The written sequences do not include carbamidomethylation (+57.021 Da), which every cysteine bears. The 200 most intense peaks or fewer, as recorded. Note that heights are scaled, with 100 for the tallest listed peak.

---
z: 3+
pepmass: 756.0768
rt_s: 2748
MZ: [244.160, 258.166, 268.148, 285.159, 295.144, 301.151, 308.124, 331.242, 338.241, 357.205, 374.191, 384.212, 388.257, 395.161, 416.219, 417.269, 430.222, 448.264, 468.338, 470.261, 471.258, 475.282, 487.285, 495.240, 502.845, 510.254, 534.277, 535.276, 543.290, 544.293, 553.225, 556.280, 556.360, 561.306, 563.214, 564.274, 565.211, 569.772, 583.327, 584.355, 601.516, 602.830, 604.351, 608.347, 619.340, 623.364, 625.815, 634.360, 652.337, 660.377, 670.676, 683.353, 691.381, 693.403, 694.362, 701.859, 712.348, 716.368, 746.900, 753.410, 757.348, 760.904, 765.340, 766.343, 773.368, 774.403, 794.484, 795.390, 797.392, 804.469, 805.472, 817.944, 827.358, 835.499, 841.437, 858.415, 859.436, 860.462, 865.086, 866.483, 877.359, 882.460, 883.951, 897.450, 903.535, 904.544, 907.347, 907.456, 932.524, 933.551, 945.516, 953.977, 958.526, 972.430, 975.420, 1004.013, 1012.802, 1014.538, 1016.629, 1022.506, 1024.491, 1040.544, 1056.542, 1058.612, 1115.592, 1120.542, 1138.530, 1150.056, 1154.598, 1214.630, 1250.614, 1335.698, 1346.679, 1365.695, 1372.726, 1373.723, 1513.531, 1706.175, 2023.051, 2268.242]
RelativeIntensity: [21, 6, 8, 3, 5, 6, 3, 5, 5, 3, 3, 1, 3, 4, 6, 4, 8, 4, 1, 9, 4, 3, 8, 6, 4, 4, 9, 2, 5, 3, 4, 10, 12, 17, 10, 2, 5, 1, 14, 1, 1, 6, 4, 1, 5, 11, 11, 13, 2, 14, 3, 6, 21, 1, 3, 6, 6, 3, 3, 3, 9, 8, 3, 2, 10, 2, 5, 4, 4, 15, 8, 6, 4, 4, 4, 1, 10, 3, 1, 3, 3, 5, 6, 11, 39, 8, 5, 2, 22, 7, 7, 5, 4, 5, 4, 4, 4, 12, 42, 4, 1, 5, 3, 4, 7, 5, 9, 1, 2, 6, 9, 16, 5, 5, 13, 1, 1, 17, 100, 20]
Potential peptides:
1. FLDKFGEEGNLIVIGFKDPK: 0.90
Mods: none | Elemental formula: C107H164N24O30 | Error: +1.8 ppm | Intensity explained: 35% | Backbone bonds with an ion: 7 of 19 | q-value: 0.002 | Precursor neutral mass: 2265.209 Da
Peak assignments:
m/z 285.159: int GNL
m/z 470.261: y4-NH3
m/z 487.285: y4
m/z 556.360: y10-H2O++
m/z 625.815: b11++
m/z 634.360: y5
m/z 691.381: y6
m/z 804.469: y7
m/z 805.472: y7 isotope
m/z 903.535: y8
m/z 904.544: y8 isotope
m/z 945.516: b17-H2O++
m/z 1016.629: y9
m/z 1250.614: b11
m/z 1346.679: b12-NH3
m/z 2023.051: b18

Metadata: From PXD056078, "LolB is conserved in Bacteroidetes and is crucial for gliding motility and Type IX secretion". Biological source: Flavobacterium johnsoniae. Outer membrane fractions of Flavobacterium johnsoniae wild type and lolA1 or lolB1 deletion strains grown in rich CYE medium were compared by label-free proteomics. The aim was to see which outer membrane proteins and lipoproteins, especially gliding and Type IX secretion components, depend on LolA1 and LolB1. Proteins were proteolysed with trypsin. The mass spectrometer used for acquisition was timsTOF Pro.